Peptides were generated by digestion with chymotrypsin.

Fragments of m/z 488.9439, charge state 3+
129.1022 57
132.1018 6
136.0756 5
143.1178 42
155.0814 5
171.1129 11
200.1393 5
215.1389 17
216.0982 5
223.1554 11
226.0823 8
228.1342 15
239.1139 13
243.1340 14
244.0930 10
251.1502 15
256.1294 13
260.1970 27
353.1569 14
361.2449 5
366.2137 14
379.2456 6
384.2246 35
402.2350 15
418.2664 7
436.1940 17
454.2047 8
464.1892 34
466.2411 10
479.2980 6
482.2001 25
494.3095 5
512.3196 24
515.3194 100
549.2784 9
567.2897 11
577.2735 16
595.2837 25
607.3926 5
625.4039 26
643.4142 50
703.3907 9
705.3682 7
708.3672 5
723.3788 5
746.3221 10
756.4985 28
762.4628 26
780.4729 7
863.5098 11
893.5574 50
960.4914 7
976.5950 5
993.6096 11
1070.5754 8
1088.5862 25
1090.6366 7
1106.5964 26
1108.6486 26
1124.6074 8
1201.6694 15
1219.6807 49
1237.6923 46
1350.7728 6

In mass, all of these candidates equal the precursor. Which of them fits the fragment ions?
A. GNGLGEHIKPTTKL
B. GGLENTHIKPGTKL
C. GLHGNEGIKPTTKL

Result: B, GGLENTHIKPGTKL. Ion matches (b and y): 3 for A, 12 for B and 4 for C.

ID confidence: 0.99
Marked peaks:
515.3194,y5
643.4142,y6
893.5574,y8
1219.6807,y11-H2O
1237.6923,y11
143.1178,internal GL-CO
384.2246,internal KPGT
756.4985,y7
260.1970,y2
625.4039,y6-H2O
1108.6486,y10
482.2001,internal ENTH
215.1389,internal LE-CO
251.1502,internal HI
228.1342,b3
243.1340,internal LE
353.1569,internal NTH
256.1294,internal PGT
239.1139,internal TH
223.1554,internal HI-CO
171.1129,internal GL
466.2411,internal NTHI
244.0930,internal EN
226.0823,internal EN-H2O
1090.6366,y10-H2O
418.2664,y4
1350.7728,y12
132.1018,y1
379.2456,internal HIK
155.0814,internal PG
361.2449,y3
216.0982,internal NT
976.5950,y9-H2O
200.1393,a3